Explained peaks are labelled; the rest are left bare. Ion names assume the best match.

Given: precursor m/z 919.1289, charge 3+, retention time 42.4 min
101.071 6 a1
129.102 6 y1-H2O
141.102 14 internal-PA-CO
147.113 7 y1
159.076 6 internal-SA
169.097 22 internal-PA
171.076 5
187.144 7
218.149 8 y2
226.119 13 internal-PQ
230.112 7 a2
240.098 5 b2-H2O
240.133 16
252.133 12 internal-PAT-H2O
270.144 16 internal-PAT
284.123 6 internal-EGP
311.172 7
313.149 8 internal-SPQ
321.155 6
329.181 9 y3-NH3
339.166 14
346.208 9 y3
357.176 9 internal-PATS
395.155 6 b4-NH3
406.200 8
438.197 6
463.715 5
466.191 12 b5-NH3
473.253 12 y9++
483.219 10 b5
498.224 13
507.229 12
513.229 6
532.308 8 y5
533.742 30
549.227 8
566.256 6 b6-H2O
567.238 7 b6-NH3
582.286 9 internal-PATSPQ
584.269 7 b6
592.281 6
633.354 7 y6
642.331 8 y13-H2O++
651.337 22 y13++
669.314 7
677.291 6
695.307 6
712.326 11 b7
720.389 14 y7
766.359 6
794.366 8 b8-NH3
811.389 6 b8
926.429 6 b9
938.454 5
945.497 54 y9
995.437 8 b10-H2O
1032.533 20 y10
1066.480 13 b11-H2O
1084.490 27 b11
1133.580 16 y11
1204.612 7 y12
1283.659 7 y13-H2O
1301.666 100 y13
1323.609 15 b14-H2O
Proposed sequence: QEGPATQVDSAVGTLPATSPQSTSVQAK
Confidence in the match: 99%
Other candidates: none
Modifications: none | Molecular formula: C115H191N33O45 | Calculated monoisotopic mass: 2754.3672 Da | Mass error: -0.8 ppm | Intensity explained: 77% | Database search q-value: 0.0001 | Protein: Isoform 6 of Treacle protein (TCOF1, Q13428-6) | Position in protein: 1055-1082 | Species: Homo sapiens | Observed mass: 2754.365 Da

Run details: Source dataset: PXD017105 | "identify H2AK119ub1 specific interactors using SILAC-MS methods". The analysed material came from Homo sapiens. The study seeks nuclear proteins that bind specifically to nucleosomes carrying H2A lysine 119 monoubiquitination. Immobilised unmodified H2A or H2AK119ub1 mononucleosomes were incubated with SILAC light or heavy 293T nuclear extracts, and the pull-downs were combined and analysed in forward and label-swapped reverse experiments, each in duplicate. Sample details: strain: HEK293T; material: nuclear extract pull-down; extract: mononucleosome pull-down, in-gel digest; bait: H2AK119ub1 mononucleosome and unmodified H2A mononucleosome mixed. The protein sample was treated with trypsin for digestion. How were the spectra acquired? On Q Exactive, using HCD.